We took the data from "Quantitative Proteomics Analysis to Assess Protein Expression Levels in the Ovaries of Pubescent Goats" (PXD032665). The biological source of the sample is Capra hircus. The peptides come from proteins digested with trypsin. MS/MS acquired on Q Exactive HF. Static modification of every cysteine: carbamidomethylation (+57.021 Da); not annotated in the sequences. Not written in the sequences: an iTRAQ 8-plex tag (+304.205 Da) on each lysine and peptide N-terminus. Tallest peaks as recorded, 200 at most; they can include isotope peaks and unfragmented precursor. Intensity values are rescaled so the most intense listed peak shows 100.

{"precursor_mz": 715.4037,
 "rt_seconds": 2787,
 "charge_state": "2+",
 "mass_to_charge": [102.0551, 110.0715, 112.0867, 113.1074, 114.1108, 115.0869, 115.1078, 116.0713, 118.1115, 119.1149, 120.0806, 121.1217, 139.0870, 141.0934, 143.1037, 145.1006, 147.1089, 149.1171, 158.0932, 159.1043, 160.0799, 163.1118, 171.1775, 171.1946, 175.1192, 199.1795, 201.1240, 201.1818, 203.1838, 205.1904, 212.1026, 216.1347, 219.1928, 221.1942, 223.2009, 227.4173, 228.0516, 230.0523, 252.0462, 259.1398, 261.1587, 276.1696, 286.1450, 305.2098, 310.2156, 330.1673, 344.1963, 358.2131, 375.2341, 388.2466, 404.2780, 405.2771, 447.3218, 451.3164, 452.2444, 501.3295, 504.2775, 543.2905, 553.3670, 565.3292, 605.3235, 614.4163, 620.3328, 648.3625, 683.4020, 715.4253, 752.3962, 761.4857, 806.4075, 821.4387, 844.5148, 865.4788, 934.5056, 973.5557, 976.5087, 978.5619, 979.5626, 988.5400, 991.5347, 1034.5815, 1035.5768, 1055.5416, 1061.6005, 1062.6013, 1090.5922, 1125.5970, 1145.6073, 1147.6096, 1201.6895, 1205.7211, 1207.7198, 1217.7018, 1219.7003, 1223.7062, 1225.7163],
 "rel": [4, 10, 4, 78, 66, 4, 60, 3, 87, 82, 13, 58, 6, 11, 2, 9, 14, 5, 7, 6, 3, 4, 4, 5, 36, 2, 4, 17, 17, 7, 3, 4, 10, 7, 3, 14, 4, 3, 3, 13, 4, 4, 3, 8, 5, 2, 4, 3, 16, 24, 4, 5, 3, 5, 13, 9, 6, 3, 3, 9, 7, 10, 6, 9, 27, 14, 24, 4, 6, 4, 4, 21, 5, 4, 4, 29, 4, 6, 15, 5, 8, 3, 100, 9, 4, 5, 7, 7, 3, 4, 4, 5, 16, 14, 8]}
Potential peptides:
* M[Oxidation]LLFTEVTR (99%)
PTMs: oxidation on M1; Formula: C57[13C]7H108N15[15N]O18S; Calculated monoisotopic mass: 1428.7953 Da; Bonds covered: 8 of 8; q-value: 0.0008; Observed mass: 1428.793 Da
Fragment matches:
102.0551	immonium E
112.0867	immonium R-NH3
113.1074	reporter ion
114.1108	reporter ion
115.1078	reporter ion
118.1115	reporter ion
119.1149	reporter ion
121.1217	reporter ion
158.0932	y1-NH3
175.1192	y1
259.1398	y2-NH3
276.1696	y2
305.2098	tag ion
330.1673	internal TEV
358.2131	y3-NH3
375.2341	y3
452.2444	b1
504.2775	y4
565.3292	b2
605.3235	y5
614.4163	b3-CH4SO
683.4020	precursor-CH4SO²⁺
752.3962	y6
761.4857	b4-CH4SO
865.4788	y7
978.5619	y8
979.5626	y8 isotope